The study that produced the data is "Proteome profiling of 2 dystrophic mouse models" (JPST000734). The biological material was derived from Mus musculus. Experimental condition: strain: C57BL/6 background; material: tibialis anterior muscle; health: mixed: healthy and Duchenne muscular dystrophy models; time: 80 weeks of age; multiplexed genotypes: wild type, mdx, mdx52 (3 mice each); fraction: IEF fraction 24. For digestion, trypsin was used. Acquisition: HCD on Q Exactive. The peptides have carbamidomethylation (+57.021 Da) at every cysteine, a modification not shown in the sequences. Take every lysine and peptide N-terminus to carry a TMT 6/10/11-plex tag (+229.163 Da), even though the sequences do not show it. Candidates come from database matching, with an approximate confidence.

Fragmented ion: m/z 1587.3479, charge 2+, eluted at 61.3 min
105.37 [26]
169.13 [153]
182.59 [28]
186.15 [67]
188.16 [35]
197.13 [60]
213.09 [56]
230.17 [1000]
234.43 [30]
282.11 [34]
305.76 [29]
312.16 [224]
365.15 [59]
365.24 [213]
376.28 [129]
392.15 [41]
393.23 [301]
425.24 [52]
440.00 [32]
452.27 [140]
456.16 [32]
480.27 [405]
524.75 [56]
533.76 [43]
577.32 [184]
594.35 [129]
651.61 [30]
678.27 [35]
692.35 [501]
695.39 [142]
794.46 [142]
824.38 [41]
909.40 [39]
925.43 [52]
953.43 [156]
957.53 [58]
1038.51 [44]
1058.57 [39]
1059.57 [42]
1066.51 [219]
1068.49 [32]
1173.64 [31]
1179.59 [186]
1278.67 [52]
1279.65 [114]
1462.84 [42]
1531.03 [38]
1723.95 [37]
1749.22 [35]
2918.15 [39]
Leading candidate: YSPDCTIIVVSNPVDILTYVTW[Dioxidation]K, strong
PTMs: dioxidation on W22
Mass error: +1.3 ppm
Cleavages seen: 14 of 22
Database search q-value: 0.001
Organism: Mus musculus
Fragment assignments: internal PV-28 (169.13), internal PV (197.13), internal PD (213.09), cleaved tag (230.17), internal PVD (312.16), a1 (365.24), y1 (376.28), b1 (393.23), internal PVDI (425.24), a2 (452.27), b2 (480.27), b3 (577.32), y2 (594.35), b4 (692.35), y3 (695.39), y4 (794.46), a6 (925.43), b6 (953.43), y5 (957.53), a7 (1038.51), y6 (1058.57), y6 isotope (1059.57), b7 (1066.51), b8 (1179.59), b9 (1278.67)